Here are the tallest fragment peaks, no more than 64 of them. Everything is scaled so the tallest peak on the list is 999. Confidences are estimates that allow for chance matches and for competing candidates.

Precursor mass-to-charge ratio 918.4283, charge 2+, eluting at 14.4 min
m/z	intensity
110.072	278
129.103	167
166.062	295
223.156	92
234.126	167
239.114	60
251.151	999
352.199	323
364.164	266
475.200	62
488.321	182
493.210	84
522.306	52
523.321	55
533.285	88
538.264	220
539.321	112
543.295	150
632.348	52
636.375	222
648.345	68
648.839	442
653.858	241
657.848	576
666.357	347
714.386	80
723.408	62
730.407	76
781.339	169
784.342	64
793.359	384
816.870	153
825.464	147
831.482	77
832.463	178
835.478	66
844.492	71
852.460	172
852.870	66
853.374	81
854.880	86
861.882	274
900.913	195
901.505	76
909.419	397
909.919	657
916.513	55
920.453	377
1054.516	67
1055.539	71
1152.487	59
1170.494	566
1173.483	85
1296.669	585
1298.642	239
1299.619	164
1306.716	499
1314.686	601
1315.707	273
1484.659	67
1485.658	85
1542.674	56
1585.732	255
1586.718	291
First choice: IHTGEKPYEC[+57.0215]KEC[+57.0215]GK - more likely than not; LHTGEKPYEC[+57.0215]KQ[+0.9840]C[+57.0215]GK - less likely; IHTGEKPYEC[+57.0215]KQ[+0.9840]C[+57.0215]GK - less likely
Peak identities (top candidate):
ion	m/z
y3	364.164
y4	493.210
y6	781.339
y9	1170.494
y12	1484.659
y13++	793.359
y14++	861.882
b2	251.151
b3	352.199
b5	538.264
b6	666.357
b13++	816.870
y1-H2O	129.103
y4-H2O	475.200
y9-H2O	1152.487
y13-H2O++	784.342
y14-H2O++	852.870
y14-NH3++	853.374
b6-H2O	648.345
a2	223.156
precursor-H2O++	909.419
precursor-NH3++	909.919
int HT	239.114
immonium H	110.072
y12 isotope	1485.658

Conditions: The biological source of the sample is Homo sapiens. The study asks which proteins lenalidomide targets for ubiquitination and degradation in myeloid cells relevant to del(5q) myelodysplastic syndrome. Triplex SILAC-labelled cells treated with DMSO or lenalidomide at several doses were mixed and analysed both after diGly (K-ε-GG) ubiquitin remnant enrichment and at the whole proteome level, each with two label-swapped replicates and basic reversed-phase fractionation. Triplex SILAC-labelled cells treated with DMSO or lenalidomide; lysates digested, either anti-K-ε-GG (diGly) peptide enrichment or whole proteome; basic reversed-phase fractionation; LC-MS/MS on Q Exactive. Experimental condition: extract: whole proteome; method: triplex SILAC (light/medium/heavy), basic reversed-phase fractionation, Q Exactive; silac mix: light DMSO, medium lenalidomide 1 uM, heavy lenalidomide 10 uM; fraction: 12. Digestion enzyme: trypsin. Fragmentation was carried out by HCD.